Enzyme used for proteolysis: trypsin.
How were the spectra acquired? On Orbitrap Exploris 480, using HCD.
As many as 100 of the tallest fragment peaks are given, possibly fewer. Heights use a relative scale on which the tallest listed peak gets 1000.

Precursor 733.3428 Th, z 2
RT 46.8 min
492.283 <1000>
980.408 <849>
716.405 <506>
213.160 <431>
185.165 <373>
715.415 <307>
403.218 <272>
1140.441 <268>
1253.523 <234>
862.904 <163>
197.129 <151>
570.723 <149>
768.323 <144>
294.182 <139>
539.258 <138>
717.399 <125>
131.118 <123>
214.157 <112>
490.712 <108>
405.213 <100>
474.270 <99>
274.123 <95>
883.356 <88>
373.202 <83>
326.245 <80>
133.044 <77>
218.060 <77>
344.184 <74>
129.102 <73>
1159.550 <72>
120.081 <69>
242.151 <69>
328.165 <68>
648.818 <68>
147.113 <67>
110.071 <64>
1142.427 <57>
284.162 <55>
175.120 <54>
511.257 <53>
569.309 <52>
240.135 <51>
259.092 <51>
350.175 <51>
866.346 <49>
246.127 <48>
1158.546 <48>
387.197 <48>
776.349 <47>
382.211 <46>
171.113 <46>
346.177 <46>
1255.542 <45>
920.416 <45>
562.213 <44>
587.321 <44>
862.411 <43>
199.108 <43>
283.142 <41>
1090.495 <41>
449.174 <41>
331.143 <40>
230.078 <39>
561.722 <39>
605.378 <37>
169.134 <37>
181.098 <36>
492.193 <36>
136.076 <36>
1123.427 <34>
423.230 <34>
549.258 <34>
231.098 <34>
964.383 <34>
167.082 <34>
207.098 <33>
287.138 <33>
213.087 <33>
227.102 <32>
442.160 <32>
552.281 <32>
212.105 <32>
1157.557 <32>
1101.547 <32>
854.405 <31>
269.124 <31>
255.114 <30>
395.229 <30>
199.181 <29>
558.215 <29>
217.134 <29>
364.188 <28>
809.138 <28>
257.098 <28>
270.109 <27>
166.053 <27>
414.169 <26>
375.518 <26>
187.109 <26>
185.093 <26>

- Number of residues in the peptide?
  Length: 12 residues.

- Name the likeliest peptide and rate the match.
  1. VIIC[Carbamidomethyl]PDNDYNSR, 0.99

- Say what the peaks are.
  133.044 (imm. C(cam)); 136.076 (imm. Y); 175.120 (y1); 185.165 (a2); 213.160 (b2); 326.245 (b3); 442.160 (PDND internal); 490.712 (y8++); 539.258 (y4); 561.722 (y9-H2O++); 562.213 (y9-NH3++); 570.723 (y9++); 768.323 (y6); 883.356 (y7); 980.408 (y8); 1090.495 (b9); 1140.441 (y9); 1253.523 (y10)

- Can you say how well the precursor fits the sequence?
  m/z (calc) = 733.3406; error = +2.9 ppm.